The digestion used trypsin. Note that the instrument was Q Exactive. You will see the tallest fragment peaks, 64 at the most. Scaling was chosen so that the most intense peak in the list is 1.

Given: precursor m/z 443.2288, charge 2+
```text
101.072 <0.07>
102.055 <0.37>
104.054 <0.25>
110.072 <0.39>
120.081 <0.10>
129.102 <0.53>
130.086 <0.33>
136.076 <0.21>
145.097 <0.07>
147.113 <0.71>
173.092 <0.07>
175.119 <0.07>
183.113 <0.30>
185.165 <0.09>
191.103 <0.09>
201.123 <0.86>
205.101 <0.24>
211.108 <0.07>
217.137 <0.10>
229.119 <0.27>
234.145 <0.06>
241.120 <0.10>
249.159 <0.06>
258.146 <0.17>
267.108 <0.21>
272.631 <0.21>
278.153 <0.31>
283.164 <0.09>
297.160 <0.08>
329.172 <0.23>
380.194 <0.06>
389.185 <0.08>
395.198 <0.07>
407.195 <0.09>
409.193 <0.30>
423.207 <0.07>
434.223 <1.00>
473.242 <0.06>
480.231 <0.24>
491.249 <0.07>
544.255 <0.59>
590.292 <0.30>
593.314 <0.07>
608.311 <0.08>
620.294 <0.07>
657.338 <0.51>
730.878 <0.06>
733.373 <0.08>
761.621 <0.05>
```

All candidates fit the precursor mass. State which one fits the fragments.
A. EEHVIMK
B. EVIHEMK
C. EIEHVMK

The answer is EVIHEMK, option B.

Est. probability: 99%
Peak labels: {"102.055": "a1", "104.054": "imm(M)", "110.072": "imm(H)", "129.102": "y1-H2O", "130.086": "y1-NH3", "147.113": "y1", "201.123": "a2", "211.108": "b2-H2O", "229.119": "b2", "267.108": "HE internal", "272.631": "y4++", "278.153": "y2", "329.172": "y5++", "380.194": "IHE internal", "389.185": "y3-H2O", "407.195": "y3", "434.223": "precursor-H2O++", "544.255": "y4", "590.292": "b5-H2O", "657.338": "y5"}